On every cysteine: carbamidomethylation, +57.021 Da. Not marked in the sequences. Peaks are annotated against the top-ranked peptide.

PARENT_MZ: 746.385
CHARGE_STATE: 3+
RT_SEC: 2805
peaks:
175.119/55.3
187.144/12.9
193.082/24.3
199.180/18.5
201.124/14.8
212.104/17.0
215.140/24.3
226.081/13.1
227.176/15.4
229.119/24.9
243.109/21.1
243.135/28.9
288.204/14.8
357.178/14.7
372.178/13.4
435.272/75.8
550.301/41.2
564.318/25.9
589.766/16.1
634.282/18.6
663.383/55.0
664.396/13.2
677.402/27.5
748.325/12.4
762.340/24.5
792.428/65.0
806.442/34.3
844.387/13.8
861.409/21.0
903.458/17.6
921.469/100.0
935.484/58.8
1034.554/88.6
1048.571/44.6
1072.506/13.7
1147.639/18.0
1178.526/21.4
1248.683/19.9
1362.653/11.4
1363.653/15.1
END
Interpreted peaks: y1 175.119, int(TL-28) 187.144, int(LL-28) 199.180, a2 201.124, int(TL) 215.140, int(LL) 227.176, b2 229.119, int(QN) 243.109, int(LE) 243.135, y2 288.204, int(LEE) 372.178, y3 435.272, y4 550.301, b5 634.282, y5 663.383, b6 762.340, y6 792.428, b7-17 844.387, b7 861.409, y7-18 903.458, y7 921.469, y8 1034.554, b9-18 1072.506, y9 1147.639, y10 1248.683
Potential peptides:
1. IDYQNQVQTLLEEIDFIR, probability 99%
Mods: none
Bond coverage: 14 of 17
Protein match: Intermediate filament tail domain protein (M513_03707, A0A085NGU4)
Residues: 269-286
Residues the ladder does not order: I1-D2, Y3-N5

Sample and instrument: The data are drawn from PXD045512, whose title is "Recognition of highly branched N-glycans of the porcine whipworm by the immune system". In terms of species, the sample is from Trichuris suis. Proteins were digested with trypsin. Source instrument: Q Exactive.